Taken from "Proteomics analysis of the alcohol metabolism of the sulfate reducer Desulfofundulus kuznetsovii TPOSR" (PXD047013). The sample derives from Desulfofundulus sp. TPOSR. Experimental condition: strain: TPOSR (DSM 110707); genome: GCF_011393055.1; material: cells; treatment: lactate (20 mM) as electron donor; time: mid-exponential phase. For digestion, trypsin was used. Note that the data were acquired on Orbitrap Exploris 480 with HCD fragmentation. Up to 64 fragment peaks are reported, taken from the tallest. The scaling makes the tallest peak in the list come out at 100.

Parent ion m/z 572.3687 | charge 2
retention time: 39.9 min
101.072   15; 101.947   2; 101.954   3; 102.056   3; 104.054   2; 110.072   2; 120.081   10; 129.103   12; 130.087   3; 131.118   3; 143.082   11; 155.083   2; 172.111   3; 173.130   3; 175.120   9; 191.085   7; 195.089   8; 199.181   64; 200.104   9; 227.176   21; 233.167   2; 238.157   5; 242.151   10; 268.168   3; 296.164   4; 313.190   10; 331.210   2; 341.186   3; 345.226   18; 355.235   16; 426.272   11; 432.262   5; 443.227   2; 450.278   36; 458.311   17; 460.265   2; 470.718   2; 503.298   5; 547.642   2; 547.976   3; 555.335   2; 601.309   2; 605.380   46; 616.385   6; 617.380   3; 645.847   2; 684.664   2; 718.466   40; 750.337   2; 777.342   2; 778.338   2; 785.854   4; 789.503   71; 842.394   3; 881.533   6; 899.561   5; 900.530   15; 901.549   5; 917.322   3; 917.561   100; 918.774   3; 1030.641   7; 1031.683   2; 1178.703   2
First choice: IIQAIFLGLR - 0.99
Chemical formula: C55H94N14O12; Calculated mass: 1142.7176 Da; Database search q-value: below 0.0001; Protein match: CoB--CoM heterodisulfide reductase subunit C (SAMN02745219_00974, A0A1M6DMA6); Location: 59-68; Order not fixed by the main ion series: G8-L9
Assignments:
101.072   15 <Q immonium>; 101.947   2 <unknown>; 101.954   3 <unknown>; 102.056   3 <unknown>; 104.054   2 <unknown>; 110.072   2 <unknown>; 120.081   10 <F immonium>; 129.103   12 <unknown>; 130.087   3 <unknown>; 131.118   3 <unknown>; 143.082   11 <unknown>; 155.083   2 <unknown>; 172.111   3 <int QA-28>; 173.130   3 <unknown>; 175.120   9 <y(1)>; 191.085   7 <unknown>; 195.089   8 <unknown>; 199.181   64 <a(2)>; 200.104   9 <int QA>; 227.176   21 <b(2)>; 233.167   2 <unknown>; 238.157   5 <unknown>; 242.151   10 <int IQ>; 268.168   3 <unknown>; 296.164   4 <unknown>; 313.190   10 <int IQA>; 331.210   2 <unknown>; 341.186   3 <unknown>; 345.226   18 <y(3)>; 355.235   16 <b(3)>; 426.272   11 <b(4)>; 432.262   5 <unknown>; 443.227   2 <unknown>; 450.278   36 <unknown>; 458.311   17 <y(4)>; 460.265   2 <unknown>; 470.718   2 <unknown>; 503.298   5 <unknown>; 547.642   2 <unknown>; 547.976   3 <unknown>; 555.335   2 <unknown>; 601.309   2 <unknown>; 605.380   46 <y(5)>; 616.385   6 <unknown>; 617.380   3 <unknown>; 645.847   2 <unknown>; 684.664   2 <unknown>; 718.466   40 <y(6)>; 750.337   2 <unknown>; 777.342   2 <unknown>; 778.338   2 <unknown>; 785.854   4 <unknown>; 789.503   71 <y(7)>; 842.394   3 <unknown>; 881.533   6 <unknown>; 899.561   5 <unknown>; 900.530   15 <y(8)-17>; 901.549   5 <unknown>; 917.322   3 <unknown>; 917.561   100 <y(8)>; 918.774   3 <unknown>; 1030.641   7 <y(9)>; 1031.683   2 <unknown>; 1178.703   2 <unknown>